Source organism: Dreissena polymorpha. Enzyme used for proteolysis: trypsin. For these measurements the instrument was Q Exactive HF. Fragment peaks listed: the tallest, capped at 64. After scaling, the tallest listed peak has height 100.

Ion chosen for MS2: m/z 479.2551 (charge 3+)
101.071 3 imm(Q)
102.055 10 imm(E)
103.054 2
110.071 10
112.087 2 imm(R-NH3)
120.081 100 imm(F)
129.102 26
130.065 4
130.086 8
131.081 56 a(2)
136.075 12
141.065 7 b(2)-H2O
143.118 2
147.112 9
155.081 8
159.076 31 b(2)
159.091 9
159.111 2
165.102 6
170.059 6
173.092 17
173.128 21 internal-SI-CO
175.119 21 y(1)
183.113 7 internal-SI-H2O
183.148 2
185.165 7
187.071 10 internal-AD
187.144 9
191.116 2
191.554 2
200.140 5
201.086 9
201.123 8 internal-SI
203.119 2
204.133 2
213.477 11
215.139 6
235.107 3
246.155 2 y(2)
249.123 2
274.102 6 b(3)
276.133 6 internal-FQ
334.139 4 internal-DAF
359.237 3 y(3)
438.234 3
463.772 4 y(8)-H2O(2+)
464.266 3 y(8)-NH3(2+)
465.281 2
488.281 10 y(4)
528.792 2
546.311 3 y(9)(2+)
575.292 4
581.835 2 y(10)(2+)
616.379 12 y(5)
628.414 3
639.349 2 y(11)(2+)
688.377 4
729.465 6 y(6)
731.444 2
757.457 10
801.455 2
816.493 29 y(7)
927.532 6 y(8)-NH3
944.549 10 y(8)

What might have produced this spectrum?
SADAFQSIKELAR, 0.99
Probably co-isolated: AEADFTLIHYAGK [z=3] - 147.112 -> y(1), 201.086 -> b(2), 204.133 -> y(2), 438.234 -> y(4), 575.292 -> y(5), 688.377 -> y(6), 801.455 -> y(7)